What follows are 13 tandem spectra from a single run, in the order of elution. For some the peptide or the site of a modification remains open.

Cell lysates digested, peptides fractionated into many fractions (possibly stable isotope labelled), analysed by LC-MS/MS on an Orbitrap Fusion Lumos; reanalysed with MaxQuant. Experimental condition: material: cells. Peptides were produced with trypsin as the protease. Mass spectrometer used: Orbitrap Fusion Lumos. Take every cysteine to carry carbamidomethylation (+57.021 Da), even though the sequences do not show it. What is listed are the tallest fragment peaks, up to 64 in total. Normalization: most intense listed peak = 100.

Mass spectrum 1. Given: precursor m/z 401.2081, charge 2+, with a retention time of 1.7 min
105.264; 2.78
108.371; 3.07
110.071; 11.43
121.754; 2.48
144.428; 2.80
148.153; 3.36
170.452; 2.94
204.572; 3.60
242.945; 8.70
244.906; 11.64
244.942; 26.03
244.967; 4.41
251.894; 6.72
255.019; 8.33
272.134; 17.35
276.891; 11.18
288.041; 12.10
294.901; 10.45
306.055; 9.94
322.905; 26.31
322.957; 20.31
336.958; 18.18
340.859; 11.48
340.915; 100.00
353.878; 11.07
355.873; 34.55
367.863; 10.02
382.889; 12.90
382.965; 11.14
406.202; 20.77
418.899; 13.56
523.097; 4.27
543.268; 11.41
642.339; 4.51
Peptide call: none found

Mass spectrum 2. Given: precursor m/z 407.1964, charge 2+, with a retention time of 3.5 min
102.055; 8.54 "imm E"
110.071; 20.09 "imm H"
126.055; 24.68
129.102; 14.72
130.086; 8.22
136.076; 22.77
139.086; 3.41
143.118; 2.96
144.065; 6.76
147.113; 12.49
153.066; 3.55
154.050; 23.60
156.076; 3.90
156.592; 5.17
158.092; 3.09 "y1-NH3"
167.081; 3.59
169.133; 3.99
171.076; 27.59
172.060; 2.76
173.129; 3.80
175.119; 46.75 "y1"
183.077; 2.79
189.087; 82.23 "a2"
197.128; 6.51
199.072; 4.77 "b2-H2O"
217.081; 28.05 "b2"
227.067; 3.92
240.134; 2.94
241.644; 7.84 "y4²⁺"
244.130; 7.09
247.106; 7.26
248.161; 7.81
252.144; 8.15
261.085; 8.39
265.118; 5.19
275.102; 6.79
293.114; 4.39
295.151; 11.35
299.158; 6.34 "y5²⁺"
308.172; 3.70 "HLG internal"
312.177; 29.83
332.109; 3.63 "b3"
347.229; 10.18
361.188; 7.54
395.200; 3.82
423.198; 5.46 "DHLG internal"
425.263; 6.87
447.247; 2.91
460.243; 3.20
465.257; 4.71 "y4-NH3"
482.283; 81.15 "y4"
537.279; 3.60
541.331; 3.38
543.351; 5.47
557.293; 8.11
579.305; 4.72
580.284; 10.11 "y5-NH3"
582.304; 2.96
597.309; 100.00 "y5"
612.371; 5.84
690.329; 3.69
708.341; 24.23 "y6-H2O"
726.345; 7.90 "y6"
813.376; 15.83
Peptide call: SEDHLGR
Conf.: uncertain

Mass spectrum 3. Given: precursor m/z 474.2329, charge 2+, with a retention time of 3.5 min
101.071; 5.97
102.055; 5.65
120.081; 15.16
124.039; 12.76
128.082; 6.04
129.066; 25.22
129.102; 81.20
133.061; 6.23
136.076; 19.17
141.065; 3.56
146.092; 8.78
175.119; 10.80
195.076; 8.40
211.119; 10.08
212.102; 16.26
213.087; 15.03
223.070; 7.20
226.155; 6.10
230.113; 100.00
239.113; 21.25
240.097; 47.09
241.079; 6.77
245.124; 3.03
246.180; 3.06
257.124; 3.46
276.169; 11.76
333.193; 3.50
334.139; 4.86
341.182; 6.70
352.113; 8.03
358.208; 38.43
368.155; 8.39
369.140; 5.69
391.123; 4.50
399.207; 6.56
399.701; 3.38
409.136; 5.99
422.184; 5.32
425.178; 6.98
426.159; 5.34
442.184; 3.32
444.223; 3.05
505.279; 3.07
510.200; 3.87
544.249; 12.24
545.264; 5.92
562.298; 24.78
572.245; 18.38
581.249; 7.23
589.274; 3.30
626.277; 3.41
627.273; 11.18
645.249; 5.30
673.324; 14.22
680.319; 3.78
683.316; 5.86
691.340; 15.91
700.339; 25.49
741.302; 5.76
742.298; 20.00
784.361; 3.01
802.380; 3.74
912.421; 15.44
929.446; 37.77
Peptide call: no peptide assigned

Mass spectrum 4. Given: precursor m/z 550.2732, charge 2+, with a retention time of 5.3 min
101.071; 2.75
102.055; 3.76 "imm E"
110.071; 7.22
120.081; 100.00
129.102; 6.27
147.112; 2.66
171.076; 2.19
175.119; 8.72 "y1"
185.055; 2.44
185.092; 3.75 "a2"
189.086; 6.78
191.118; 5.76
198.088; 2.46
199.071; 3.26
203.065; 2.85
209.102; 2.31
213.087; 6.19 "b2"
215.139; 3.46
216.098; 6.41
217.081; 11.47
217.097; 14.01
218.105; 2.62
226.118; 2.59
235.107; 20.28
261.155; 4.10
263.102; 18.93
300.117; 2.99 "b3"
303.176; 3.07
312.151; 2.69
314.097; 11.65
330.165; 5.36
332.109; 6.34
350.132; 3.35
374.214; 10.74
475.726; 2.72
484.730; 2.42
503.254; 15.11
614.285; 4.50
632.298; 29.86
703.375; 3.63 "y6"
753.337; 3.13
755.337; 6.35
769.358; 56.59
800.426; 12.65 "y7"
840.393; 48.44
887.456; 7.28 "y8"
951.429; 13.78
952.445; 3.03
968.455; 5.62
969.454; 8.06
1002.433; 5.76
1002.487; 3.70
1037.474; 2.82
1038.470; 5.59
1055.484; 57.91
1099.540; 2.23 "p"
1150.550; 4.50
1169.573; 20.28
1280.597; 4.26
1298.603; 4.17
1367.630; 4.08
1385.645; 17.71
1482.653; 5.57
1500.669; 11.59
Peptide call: DPSPESPSKR
Conf.: uncertain

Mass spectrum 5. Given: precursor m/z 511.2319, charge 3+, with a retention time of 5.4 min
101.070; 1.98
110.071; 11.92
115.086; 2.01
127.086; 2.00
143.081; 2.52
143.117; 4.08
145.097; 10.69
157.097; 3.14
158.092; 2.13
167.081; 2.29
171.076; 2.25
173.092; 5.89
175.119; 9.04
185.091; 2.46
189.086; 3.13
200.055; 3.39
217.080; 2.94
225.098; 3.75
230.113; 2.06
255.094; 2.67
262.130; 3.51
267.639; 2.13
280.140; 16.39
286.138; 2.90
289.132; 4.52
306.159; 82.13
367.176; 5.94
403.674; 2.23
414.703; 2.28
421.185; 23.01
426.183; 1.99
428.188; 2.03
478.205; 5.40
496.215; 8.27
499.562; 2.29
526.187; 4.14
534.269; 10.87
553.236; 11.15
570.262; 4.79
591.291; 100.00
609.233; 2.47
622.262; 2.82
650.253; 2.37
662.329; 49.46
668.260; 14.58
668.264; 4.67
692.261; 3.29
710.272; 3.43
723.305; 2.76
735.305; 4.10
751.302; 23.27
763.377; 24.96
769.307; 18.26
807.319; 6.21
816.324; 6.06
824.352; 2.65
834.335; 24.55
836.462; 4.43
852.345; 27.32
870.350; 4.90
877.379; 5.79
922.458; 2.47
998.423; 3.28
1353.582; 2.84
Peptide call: unidentified

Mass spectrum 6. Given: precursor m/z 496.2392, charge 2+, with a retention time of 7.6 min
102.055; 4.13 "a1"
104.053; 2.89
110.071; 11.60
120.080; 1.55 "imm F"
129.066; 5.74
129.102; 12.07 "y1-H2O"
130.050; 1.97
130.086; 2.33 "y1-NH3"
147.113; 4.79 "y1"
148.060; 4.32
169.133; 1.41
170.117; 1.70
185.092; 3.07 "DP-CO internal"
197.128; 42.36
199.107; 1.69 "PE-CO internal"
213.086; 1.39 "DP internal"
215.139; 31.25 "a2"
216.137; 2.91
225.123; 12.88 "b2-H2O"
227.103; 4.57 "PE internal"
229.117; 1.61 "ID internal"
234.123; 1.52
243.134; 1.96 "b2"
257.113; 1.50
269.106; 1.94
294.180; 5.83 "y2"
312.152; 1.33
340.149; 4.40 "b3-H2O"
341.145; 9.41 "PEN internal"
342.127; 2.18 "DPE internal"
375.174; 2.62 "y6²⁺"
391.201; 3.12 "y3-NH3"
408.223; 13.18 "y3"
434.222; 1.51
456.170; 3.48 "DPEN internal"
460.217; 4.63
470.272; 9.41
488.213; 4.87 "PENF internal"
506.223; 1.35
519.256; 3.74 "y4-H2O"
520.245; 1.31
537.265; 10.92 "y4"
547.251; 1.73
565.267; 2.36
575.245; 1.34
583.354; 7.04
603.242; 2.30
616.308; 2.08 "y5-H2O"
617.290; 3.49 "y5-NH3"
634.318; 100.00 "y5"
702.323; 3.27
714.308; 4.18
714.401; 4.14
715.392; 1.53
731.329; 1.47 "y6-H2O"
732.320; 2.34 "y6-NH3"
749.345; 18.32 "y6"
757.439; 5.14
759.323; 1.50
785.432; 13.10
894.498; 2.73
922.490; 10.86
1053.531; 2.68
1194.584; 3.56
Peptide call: EIDPENFK
Conf.: secure
Precursor error: -2.0 ppm
Cleavages seen: 6 of 7

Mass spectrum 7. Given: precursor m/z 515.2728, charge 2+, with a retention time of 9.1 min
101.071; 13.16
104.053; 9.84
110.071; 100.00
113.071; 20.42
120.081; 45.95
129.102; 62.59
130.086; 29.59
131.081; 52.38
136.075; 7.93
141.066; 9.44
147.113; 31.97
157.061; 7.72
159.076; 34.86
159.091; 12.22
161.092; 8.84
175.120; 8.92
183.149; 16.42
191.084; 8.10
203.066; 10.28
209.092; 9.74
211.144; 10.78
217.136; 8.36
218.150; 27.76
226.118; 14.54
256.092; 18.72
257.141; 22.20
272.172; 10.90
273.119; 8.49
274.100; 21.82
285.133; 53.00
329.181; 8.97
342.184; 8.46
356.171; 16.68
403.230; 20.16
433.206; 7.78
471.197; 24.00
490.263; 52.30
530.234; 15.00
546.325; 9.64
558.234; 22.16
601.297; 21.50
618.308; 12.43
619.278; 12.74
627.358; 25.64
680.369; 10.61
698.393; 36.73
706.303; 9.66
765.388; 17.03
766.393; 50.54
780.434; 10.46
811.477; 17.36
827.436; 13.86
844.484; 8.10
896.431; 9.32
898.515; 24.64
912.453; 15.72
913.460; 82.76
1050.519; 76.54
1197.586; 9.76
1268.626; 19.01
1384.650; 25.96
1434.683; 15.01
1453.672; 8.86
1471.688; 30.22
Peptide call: unknown

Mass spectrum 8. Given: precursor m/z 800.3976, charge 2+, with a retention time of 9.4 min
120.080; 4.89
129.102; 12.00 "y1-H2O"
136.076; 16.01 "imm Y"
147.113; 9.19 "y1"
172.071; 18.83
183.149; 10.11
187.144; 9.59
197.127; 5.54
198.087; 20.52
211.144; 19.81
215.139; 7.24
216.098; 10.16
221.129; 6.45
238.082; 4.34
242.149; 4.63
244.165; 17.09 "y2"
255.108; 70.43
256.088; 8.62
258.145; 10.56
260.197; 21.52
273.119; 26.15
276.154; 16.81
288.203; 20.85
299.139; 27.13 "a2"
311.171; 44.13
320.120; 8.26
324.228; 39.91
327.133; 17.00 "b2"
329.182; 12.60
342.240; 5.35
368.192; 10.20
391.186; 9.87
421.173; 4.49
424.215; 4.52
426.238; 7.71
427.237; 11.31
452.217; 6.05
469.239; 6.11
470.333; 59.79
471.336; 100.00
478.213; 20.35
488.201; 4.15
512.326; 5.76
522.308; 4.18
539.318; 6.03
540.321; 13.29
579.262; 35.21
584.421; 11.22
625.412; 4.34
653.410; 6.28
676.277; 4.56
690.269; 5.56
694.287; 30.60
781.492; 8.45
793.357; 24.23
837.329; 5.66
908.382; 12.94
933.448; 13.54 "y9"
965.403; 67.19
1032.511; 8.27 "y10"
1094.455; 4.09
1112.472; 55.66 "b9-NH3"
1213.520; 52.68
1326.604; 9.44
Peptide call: YYLQVCQSSGGIPK
Conf.: uncertain

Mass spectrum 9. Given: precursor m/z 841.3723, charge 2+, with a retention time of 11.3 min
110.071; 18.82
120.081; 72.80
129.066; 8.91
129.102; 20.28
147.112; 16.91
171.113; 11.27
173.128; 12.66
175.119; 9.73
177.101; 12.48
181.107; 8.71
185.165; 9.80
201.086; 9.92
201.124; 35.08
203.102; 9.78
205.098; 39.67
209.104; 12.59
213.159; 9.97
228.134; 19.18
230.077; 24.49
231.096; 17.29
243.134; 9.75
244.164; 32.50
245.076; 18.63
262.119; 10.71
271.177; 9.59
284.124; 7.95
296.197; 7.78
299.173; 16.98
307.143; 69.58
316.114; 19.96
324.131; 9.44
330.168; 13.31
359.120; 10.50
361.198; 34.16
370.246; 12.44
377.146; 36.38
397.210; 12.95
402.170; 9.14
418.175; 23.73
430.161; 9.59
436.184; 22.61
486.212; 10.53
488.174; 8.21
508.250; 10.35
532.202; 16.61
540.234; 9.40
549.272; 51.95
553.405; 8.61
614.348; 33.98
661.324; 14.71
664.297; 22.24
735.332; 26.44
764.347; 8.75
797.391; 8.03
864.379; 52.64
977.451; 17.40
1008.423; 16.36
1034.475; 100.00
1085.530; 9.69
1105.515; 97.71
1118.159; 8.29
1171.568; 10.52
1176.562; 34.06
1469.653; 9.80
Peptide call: unassigned

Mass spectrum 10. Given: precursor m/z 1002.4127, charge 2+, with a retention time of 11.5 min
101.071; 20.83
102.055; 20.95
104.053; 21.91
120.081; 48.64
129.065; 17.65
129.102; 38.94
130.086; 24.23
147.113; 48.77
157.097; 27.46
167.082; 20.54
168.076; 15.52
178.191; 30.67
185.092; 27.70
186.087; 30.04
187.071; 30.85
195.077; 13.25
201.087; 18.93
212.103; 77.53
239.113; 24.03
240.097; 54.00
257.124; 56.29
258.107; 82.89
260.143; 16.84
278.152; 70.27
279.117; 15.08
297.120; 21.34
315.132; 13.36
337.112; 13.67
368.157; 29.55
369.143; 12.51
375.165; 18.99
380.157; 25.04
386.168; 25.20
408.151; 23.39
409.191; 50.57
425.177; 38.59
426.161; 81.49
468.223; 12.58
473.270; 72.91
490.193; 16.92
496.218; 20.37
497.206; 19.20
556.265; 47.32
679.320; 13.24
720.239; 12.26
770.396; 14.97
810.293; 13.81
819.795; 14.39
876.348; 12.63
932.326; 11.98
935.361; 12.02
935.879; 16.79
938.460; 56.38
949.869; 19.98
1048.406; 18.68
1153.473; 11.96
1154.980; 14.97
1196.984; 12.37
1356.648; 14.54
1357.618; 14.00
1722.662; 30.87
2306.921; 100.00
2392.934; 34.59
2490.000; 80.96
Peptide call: no confident match

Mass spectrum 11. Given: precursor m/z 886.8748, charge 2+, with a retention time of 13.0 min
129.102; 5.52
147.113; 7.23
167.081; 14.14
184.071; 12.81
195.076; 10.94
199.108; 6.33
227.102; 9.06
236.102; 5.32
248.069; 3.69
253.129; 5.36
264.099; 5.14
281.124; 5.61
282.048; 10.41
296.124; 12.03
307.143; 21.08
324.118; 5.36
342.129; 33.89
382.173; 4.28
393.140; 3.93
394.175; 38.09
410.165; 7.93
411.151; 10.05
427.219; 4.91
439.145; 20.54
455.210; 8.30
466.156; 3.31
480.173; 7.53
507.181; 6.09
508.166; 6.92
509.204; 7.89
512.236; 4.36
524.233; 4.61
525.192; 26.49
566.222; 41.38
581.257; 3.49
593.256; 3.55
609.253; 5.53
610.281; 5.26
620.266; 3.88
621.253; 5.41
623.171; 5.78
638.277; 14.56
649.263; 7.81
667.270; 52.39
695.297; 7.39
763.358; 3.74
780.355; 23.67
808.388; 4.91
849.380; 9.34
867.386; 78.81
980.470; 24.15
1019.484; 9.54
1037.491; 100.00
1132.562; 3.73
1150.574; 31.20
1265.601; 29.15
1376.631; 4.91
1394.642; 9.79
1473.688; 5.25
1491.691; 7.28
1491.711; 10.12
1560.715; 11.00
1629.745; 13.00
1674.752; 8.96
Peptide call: unidentified

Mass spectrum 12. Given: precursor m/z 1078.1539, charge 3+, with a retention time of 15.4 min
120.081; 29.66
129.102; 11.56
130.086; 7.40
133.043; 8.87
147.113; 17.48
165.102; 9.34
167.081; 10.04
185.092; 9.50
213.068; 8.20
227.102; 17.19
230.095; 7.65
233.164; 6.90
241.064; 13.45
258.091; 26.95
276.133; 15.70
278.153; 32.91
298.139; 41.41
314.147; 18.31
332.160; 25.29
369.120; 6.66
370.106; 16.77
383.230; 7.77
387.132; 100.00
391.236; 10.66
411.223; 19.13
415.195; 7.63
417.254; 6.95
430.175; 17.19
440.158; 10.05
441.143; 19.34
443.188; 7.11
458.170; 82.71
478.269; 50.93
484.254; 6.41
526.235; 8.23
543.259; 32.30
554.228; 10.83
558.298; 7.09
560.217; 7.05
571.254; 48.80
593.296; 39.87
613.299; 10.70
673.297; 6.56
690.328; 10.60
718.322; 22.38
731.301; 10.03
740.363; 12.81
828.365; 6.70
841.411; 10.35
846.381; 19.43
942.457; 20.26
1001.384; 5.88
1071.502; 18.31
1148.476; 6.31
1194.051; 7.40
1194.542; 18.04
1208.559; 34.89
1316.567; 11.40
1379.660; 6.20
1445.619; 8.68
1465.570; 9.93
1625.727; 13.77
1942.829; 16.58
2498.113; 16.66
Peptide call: no peptide assigned

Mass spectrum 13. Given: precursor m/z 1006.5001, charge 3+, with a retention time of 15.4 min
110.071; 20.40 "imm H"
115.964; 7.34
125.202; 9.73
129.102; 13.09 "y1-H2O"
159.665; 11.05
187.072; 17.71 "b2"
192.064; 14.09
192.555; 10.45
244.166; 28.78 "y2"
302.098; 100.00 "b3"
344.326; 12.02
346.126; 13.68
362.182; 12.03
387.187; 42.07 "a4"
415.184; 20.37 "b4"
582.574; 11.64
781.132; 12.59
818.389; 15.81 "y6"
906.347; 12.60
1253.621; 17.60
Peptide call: ADDIVGPVTHEIFENNVVHLMWQEPK
Conf.: uncertain